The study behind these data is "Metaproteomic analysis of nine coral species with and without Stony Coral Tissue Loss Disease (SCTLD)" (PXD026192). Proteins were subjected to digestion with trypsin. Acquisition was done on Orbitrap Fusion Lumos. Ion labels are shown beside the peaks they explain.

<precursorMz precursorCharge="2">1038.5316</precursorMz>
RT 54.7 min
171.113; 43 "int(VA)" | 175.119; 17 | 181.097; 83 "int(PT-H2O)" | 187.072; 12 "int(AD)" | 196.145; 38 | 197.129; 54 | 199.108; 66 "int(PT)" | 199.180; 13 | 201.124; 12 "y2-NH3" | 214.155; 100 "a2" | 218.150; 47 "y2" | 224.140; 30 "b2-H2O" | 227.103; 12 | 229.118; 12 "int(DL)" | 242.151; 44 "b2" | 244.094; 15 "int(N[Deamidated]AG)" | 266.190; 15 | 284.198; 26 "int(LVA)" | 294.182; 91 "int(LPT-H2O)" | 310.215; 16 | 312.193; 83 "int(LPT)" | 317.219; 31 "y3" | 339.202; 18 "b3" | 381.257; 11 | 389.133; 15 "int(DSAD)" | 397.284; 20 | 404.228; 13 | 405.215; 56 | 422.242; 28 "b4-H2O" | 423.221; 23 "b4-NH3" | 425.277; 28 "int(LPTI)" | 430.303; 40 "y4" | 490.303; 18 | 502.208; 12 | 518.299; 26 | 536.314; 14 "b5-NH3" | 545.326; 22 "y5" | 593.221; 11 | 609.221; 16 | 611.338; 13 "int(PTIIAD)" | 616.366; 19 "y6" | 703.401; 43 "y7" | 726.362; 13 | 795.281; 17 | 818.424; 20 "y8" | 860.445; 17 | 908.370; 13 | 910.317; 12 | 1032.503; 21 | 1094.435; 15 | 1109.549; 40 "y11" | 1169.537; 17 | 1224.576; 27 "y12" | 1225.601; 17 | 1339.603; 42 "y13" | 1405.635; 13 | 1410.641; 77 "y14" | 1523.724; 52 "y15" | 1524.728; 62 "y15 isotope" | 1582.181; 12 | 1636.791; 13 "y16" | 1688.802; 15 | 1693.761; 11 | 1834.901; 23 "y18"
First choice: QLPTIIADN[Deamidated]AGYDSADLVAK, probability 99%
Theoretical neutral mass: 2075.0423 Da
Precursor error: +3.1 ppm
Intensity explained: 71%
Cleavages seen: 15 of 19
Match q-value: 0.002
Neutral mass: 2075.049 Da